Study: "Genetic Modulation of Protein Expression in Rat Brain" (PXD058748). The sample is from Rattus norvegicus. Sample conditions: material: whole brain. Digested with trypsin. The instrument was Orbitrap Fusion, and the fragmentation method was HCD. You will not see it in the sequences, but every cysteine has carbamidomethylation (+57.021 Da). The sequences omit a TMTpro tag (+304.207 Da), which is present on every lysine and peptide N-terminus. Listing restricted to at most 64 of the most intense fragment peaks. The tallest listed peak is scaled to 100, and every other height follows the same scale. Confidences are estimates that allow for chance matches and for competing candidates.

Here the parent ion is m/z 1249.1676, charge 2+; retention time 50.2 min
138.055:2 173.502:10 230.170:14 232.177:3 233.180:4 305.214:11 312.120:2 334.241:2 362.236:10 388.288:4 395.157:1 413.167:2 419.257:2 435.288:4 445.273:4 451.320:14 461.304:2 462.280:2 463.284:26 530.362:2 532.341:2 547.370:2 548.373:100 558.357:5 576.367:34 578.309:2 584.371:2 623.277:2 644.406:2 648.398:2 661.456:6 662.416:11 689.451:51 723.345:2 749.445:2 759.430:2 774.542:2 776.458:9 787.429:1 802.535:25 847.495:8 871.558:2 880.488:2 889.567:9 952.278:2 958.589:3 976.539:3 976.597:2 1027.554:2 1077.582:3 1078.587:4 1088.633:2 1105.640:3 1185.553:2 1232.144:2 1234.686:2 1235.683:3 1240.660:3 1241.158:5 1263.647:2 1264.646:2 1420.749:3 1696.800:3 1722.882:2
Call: GTILISSEEGETEANNPK
Match probability: 0.99
Modified residues: only the fixed ones | Precursor mass error: +0.1 ppm | Explained intensity: 82% | Backbone bonds with an ion: 16 of 17 | Taxon: Rattus norvegicus | Measured neutral mass: 2496.321 Da | Residues the ladder does not order: G10-E11
Fragment matches:
- whole tag, 305.214
- a1, 334.241
- b1, 362.236
- a2, 435.288
- b2-H2O, 445.273
- y1, 451.320
- b2, 463.284
- y2-H2O, 530.362
- y2, 548.373
- b3-H2O, 558.357
- b3, 576.367
- y3-H2O, 644.406
- a4, 661.456
- y3, 662.416
- b4, 689.451
- y4-NH3, 759.430
- a5, 774.542
- y4, 776.458
- b5, 802.535
- y5, 847.495
- b6-H2O, 871.558
- b6, 889.567
- b7-H2O, 958.589
- y6, 976.539
- b7, 976.597
- y7, 1077.582
- y7 iso1, 1078.587
- b8, 1105.640
- b9, 1234.686
- b9 iso1, 1235.683
- prec-NH3++, 1240.660
- prec-NH3++ iso1, 1241.158
- y9, 1263.647
- y9 iso1, 1264.646
- b11, 1420.749